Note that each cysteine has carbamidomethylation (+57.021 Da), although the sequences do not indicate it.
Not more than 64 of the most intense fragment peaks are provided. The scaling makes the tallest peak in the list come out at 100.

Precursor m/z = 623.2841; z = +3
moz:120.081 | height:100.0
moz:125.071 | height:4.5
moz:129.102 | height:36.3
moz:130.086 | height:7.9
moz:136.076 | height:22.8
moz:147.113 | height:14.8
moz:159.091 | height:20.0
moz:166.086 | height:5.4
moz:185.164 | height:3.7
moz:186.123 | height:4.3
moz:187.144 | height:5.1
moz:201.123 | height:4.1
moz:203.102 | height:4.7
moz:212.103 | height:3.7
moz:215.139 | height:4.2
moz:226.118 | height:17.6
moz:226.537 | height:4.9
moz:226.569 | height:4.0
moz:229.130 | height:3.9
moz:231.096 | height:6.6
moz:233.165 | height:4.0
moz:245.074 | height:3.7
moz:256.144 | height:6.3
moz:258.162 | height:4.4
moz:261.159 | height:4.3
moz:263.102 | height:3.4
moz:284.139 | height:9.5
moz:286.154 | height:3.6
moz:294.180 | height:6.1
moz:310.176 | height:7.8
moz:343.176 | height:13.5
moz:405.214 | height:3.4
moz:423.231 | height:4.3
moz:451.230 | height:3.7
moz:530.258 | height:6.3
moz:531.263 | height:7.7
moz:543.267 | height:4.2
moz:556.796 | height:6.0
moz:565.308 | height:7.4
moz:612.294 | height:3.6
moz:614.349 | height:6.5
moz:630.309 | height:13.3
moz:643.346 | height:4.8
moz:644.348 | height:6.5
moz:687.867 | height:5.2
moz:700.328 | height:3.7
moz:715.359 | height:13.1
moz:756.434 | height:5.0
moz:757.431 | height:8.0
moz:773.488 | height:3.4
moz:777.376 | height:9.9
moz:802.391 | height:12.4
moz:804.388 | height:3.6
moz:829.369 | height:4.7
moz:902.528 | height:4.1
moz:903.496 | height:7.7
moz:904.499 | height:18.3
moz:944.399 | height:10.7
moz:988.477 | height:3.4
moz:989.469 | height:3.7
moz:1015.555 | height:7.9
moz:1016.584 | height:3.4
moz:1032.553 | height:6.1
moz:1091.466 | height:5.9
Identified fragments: 147.11 y1, 294.18 y2, 700.33 y5, 829.37 y6, 944.40 y7, 1091.47 y8, 630.31 b6, 777.38 b7, 129.10 y1-H2O, 130.09 y1-NH3, 405.21 y3-H2O, 612.29 b6-H2O, 120.08 Imm-F, 136.08 Imm-Y
Suggested sequence: KEDGSLFFDENYEFK
Match confidence: 0.99
PTMs: none; Formula: C86H118N18O29; Calculated mass: 1866.8312 Da; Precursor error: -0.4 ppm; Share of listed intensity explained: 43%; Bonds covered: 7 of 14; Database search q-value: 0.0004; Protein match: Transketolase (Ferpe_1960, H9UER5); Protein positions: 478-492

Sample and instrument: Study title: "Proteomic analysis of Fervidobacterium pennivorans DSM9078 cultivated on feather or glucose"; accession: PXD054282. Sample source (organism): Fervidobacterium pennivorans DSM 9078. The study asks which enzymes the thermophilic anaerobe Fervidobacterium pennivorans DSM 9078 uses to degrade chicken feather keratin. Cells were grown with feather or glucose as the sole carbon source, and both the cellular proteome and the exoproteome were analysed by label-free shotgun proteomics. Experimental condition: strain: DSM 9078; genome: CP003260. Proteins were digested with trypsin. Measured on Orbitrap Exploris 480.